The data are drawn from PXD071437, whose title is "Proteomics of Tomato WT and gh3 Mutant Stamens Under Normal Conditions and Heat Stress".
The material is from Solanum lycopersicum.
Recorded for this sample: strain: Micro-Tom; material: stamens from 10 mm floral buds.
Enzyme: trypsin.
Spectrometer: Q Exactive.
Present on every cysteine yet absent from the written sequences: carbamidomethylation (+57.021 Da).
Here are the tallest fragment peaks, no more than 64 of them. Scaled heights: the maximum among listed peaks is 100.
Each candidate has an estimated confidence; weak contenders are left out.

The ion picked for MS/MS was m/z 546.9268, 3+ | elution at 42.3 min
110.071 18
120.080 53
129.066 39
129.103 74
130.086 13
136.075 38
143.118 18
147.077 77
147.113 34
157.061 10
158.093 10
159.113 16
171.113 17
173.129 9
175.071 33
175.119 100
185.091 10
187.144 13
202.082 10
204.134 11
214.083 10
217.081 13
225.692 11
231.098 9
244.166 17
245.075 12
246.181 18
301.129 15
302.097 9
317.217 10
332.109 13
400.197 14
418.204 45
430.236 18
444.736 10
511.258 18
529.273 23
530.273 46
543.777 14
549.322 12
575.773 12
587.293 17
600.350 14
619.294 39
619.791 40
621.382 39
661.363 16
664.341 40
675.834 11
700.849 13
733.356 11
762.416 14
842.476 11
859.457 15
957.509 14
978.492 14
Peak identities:
175.119 y1
549.322 y4
664.341 y5
511.258 y8++
575.773 y9++
619.294 y10++
675.834 y11++
175.071 b2
158.093 y1-NH3
600.350 y5-CH4SO
842.476 y7-CH4SO
444.736 y7-H2O++
543.777 y9-CH4SO++
587.293 y10-CH4SO++
157.061 b2-H2O
214.083 b3-H2O
147.077 a2
202.082 int(SGG)
332.109 int(SED)
619.791 y10++ 13C
Best match: SSGGLSEDEIDKM(+15.99)VR
Confidence: 0.99
Mods: oxidation on M13
Formula: C65H111N19O28S
Theoretical neutral mass: 1637.7567 Da
Intensity explained: 40%
Cleavages seen: 8 of 14
Protein: Heat shock 70 kDa protein, mitochondrial (LOC101267273, A0A3Q7ERM5)
Observed mass: 1637.759 Da